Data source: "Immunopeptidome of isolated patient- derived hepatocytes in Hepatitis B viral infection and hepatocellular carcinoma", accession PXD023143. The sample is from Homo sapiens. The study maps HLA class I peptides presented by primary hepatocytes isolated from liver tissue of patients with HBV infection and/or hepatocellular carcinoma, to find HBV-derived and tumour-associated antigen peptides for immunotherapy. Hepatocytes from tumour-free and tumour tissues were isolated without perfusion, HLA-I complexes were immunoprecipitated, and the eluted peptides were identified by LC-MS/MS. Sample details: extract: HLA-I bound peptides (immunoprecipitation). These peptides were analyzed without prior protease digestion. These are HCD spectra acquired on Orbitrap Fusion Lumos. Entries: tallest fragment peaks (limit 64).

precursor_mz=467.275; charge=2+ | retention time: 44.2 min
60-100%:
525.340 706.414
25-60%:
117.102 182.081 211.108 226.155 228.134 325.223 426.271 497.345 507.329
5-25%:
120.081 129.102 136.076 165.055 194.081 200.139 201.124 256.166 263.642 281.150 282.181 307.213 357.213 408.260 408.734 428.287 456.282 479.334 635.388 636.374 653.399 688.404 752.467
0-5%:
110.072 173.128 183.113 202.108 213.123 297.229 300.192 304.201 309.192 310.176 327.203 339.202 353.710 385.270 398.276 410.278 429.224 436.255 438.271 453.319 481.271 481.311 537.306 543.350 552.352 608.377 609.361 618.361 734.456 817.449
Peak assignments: 182.08 is y1 +Y, 281.15 is y2 +V, 481.27 is y4 +VT, 609.36 is y5 +K, 706.41 is y6 +P, 353.71 is y6 2+, 228.13 is b2 +VQ, 552.35 is b5 +PKV, 653.40 is b6 +T, 327.20 is b6 2+, 752.47 is b7 +V, 688.40 is y6-H2O, 817.45 is y7-NH3, 408.73 is y7-H2O 2+, 211.11 is b2-NH3, 436.26 is b4-NH3, 635.39 is b6-H2O, 636.37 is b6-NH3, 734.46 is b7-H2O, 200.14 is a2, 173.13 is int. VT-CO, 183.11 is int. VT-H2O, 201.12 is int. VT, 226.16 is int. PK, 282.18 is int. VTV-H2O, 300.19 is int. VTV, 325.22 is int. PKV, 426.27 is int. PKVT, 428.29 is int. KVTV, 525.34 is int. PKVTV, 136.08 is Y immonium
First choice: VQPKVTVY (almost certain)
Share of listed intensity explained: 68%; Bonds covered: 6 of 7; Observed mass: 932.535 Da